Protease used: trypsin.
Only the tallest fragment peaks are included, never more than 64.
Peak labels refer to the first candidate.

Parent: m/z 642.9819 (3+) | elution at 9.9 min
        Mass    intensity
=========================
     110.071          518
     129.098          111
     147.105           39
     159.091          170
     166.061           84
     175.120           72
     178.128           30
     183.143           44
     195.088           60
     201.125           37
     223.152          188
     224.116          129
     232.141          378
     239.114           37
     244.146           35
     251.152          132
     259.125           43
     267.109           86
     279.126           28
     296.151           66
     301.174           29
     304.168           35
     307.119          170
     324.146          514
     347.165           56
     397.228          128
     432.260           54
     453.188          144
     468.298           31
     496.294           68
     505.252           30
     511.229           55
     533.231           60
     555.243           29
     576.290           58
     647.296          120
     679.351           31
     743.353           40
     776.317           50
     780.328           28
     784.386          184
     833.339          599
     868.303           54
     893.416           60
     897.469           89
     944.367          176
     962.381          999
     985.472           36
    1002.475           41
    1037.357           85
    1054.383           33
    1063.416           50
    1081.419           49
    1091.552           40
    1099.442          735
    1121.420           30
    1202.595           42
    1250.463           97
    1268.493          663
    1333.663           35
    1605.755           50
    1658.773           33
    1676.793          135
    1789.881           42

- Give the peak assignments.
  {"175.120": "y1", "505.252": "y4", "576.290": "y5", "784.386": "y7", "897.469": "y8", "1091.552": "y10", "1605.755": "y15", "1676.793": "y16", "1789.881": "y17", "251.152": "b2", "893.416": "b9", "1202.595": "y11-NH3", "1658.773": "y16-H2O", "110.071": "immonium H", "159.091": "immonium W"}

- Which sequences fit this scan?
  HLAGVDDQGHLHAAGWSR (confidence 0.99)

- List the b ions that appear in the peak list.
  b2 and b9.

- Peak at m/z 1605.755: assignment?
  Peak m/z 1605.755 -> y15: the last 15 residues (GVDDQGHLHAAGWSR), charge 1+.

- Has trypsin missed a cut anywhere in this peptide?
  None present.

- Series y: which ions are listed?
  y1, y4, y5, y7, y8, y10, y15, y16 and y17.